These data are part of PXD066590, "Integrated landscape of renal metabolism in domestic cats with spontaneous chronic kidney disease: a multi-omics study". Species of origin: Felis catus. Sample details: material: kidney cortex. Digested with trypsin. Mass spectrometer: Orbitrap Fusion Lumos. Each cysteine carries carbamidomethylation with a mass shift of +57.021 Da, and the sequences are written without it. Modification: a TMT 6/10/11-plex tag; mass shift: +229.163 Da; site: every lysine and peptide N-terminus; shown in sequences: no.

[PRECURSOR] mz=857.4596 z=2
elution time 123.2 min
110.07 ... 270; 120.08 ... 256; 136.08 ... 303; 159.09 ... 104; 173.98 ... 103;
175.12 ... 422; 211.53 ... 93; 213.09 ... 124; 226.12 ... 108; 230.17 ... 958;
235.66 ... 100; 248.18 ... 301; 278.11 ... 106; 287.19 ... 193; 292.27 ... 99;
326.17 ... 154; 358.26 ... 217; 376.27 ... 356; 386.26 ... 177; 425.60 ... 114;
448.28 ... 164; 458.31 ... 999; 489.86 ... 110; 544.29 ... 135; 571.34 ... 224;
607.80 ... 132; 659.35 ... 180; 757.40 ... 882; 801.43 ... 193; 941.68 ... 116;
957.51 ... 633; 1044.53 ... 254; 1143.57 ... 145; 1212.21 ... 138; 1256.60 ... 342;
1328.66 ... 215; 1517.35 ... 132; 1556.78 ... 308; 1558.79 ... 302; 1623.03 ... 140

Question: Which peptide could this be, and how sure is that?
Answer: GVGQADWTPDLGLR
How sure: confident
Lower-ranked matches: none

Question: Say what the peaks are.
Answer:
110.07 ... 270 [n/a]; 120.08 ... 256 [n/a]; 136.08 ... 303 [n/a]; 159.09 ... 104 [imm. W]; 173.98 ... 103 [n/a];
175.12 ... 422 [y(1)]; 211.53 ... 93 [n/a]; 213.09 ... 124 [internal-PD]; 226.12 ... 108 [n/a]; 230.17 ... 958 [intact tag];
235.66 ... 100 [n/a]; 248.18 ... 301 [n/a]; 278.11 ... 106 [n/a]; 287.19 ... 193 [b(1)]; 292.27 ... 99 [n/a];
326.17 ... 154 [internal-PDL]; 358.26 ... 217 [a(2)]; 376.27 ... 356 [n/a]; 386.26 ... 177 [b(2)]; 425.60 ... 114 [n/a];
448.28 ... 164 [n/a]; 458.31 ... 999 [y(4)]; 489.86 ... 110 [n/a]; 544.29 ... 135 [n/a]; 571.34 ... 224 [b(4)];
607.80 ... 132 [n/a]; 659.35 ... 180 [n/a]; 757.40 ... 882 [b(6)]; 801.43 ... 193 [n/a]; 941.68 ... 116 [n/a];
957.51 ... 633 [y(8)]; 1044.53 ... 254 [b(8)]; 1143.57 ... 145 [y(10)]; 1212.21 ... 138 [n/a]; 1256.60 ... 342 [b(10)];
1328.66 ... 215 [y(12)]; 1517.35 ... 132 [n/a]; 1556.78 ... 308 [n/a]; 1558.79 ... 302 [n/a]; 1623.03 ... 140 [n/a]

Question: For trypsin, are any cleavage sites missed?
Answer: The peptide contains none.

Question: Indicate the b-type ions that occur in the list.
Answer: b1, b2, b4, b6, b8 and b10.

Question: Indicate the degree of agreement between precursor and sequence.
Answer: m/z calculated: 857.4597. Resulting error: -0.1 ppm.

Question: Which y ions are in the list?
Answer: y1, y4, y8, y10 and y12.